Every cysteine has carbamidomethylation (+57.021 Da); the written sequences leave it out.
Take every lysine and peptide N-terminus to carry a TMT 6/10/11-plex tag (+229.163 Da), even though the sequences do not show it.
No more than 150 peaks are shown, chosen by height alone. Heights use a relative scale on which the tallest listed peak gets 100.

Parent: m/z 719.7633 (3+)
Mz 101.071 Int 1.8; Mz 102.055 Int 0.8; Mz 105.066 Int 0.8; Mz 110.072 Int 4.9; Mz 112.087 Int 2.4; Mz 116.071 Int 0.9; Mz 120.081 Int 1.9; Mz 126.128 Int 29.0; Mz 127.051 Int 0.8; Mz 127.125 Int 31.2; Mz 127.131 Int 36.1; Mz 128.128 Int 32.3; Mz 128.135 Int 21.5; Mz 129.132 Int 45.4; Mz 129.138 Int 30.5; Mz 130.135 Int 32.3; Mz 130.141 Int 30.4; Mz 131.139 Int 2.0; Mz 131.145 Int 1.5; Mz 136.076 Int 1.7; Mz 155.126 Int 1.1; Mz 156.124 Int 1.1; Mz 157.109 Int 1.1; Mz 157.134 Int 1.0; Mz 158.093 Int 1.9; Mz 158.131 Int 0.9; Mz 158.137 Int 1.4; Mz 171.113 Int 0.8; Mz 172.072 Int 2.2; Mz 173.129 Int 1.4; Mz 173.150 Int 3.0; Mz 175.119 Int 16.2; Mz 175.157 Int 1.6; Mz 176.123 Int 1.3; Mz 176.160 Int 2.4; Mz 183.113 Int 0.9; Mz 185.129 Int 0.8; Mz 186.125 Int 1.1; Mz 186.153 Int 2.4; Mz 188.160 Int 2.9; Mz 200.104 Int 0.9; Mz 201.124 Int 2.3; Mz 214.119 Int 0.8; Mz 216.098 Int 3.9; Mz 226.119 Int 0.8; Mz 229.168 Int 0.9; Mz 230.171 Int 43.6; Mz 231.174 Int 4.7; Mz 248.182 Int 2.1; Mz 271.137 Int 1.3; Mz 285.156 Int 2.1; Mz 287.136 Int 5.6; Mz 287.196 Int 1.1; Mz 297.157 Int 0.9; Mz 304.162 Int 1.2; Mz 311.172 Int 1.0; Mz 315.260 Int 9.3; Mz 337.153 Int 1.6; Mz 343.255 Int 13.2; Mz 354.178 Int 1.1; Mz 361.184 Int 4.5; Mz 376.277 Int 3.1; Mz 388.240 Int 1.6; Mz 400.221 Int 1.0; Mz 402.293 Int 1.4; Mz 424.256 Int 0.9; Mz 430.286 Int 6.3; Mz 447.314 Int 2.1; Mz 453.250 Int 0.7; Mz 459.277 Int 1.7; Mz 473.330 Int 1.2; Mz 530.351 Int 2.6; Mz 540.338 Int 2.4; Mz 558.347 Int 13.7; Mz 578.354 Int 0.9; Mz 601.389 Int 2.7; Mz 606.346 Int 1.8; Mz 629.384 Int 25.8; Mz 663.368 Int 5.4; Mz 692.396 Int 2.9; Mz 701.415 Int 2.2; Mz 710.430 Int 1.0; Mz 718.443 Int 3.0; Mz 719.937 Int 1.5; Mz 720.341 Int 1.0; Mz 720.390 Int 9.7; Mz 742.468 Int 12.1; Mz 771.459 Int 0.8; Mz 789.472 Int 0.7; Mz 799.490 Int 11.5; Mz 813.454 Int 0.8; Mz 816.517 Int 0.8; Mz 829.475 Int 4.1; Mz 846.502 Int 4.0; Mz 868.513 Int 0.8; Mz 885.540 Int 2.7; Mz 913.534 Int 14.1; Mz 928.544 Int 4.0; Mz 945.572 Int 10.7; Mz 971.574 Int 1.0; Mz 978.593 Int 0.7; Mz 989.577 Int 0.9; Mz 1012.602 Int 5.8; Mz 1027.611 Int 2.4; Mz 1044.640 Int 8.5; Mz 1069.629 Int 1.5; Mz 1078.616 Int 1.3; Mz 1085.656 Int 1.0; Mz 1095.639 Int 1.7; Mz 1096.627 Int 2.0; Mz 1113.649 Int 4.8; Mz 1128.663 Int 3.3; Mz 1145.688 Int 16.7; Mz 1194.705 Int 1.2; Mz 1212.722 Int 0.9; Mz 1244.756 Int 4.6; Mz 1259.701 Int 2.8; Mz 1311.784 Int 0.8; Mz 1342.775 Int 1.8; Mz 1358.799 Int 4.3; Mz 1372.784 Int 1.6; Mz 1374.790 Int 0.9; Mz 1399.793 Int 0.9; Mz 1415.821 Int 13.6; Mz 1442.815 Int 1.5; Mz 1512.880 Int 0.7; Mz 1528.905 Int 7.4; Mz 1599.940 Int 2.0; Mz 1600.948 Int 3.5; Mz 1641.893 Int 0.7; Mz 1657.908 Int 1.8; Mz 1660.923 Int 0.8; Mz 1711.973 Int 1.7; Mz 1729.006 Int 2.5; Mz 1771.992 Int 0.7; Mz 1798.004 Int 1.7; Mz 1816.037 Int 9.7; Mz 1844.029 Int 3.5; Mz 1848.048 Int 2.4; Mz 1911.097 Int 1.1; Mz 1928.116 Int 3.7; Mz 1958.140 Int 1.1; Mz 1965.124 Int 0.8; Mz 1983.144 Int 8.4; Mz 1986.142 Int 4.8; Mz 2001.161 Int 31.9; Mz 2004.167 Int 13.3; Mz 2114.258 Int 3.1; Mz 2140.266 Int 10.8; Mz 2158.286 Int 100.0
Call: LSQALGNVTVVQKGER
Confidence in the match: confident
Also possible: n/a
Molecular formula: C88[13C]8H167N25[15N]2O28; Calculated mass: 2156.2683 Da; Mass error: -0.1 ppm; Share of listed intensity explained: 68%; Bond coverage: 14 of 15; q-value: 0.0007; Protein match: ATP-dependent (S)-NAD(P)H-hydrate dehydratase (NAXD, Q8IW45); Taxon: Homo sapiens
What each peak is: 101.07 is imm(Q); 102.06 is imm(E); 112.09 is imm(R-NH3); 126.13 is reporter; 127.13 is reporter; 127.13 is reporter; 128.13 is reporter; 128.14 is reporter; 129.13 is reporter; 129.14 is reporter; 130.14 is reporter; 130.14 is reporter; 131.14 is reporter; 131.15 is reporter; 157.11 is y1-H2O; 157.13 is int(AL-CO); 158.09 is y1-NH3; 171.11 is int(LG); 172.07 is int(GN); 173.13 is int(VT-CO); 175.12 is y1; 176.12 is y1 isotope; 183.11 is int(VT-H2O); 185.13 is int(AL); 186.13 is int(NV-CO); 200.10 is int(QA); 201.12 is int(VT); 214.12 is int(NV); 216.10 is int(SQ); 230.17 is cleaved tag; 231.17 is cleaved tag isotope; 285.16 is int(LGN); 287.14 is y2-NH3; 304.16 is y2; 315.26 is a1; 343.26 is b1; 361.18 is y3; 400.22 is int(SQAL); 402.29 is a2; 430.29 is b2; 530.35 is a3; 540.34 is b3-H2O; 558.35 is b3; 601.39 is a4; 629.38 is b4; 701.42 is y4-NH3; 742.47 is b5; 799.49 is b6; 829.48 is y5-NH3; 846.50 is y5; 885.54 is a7; 913.53 is b7; 928.54 is y6-NH3; 945.57 is y6; 1012.60 is b8; 1027.61 is y7-NH3; 1044.64 is y7; 1085.66 is a9; 1095.64 is b9-H2O; 1096.63 is b9-NH3; 1113.65 is b9; 1128.66 is y8-NH3; 1145.69 is y8; 1194.71 is b10-H2O; 1212.72 is b10; 1244.76 is y9; 1311.78 is b11; 1358.80 is y10; 1415.82 is y11; 1528.91 is y12; 1599.94 is y13; 1600.95 is y13 isotope; 1798.00 is y15-NH3

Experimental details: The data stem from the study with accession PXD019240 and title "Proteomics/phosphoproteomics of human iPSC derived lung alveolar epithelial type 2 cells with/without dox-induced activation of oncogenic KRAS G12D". Species sampled: Homo sapiens. Sample details: strain: iPSC line with NKX2-1 GFP and SFTPC tdTomato reporters; material: iPSC-derived alveolar epithelial type 2 cells; genotype: doxycycline-inducible KRAS G12D in AAVS1; extract: whole proteome; tmt mix: doxycycline vs vehicle. The proteins had been digested by trypsin. Instrument of acquisition: Q Exactive HF-X. Processing: isotope clusters collapsed and converted to charge 1; other peaks left as measured.